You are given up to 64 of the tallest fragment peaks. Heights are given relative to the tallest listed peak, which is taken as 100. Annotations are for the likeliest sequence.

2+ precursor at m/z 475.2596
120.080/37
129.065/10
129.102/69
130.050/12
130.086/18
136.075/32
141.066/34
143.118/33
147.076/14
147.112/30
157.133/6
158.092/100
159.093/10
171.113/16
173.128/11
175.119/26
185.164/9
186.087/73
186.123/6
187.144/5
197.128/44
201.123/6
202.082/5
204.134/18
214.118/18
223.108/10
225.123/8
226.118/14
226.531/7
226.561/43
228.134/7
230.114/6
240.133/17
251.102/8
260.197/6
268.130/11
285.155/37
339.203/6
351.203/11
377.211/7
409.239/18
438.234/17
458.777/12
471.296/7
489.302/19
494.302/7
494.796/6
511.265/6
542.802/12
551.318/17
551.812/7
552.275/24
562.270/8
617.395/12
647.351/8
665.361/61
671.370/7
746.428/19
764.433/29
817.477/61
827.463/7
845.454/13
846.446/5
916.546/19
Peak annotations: 120.080 is imm(F), 129.102 is y1-18, 130.086 is y1-17, 143.118 is internal AV-28, 147.112 is y1, 158.092 is a2, 159.093 is a2 13C, 171.113 is internal AV, 186.087 is b2, 186.123 is y2-18, 202.082 is internal NS, 204.134 is y2, 228.134 is internal LN, 268.130 is b3-17, 285.155 is b3, 351.203 is y3, 438.234 is y4, 552.275 is y5, 647.351 is y6-18, 665.361 is y6, 764.433 is y7
Call: NAVLNSFGK
ID confidence: 0.99
Other candidates: -
Theoretical neutral mass: 948.5029 Da | Precursor mass error: +1.9 ppm | Cleavages seen: 7 of 8 | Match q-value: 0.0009 | Protein: DNA 3'-5' helicase (Ferpe_0950, H9UC17) | Location: 36-44 | Protein's organism: Fervidobacterium pennivorans | Residues the ladder does not order: N1-A2

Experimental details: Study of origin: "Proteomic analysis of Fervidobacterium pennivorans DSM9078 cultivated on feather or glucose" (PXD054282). Sample: Fervidobacterium pennivorans DSM 9078. Sample details: strain: DSM 9078; genome: CP003260. The protease used was trypsin. MS used: Orbitrap Exploris 480.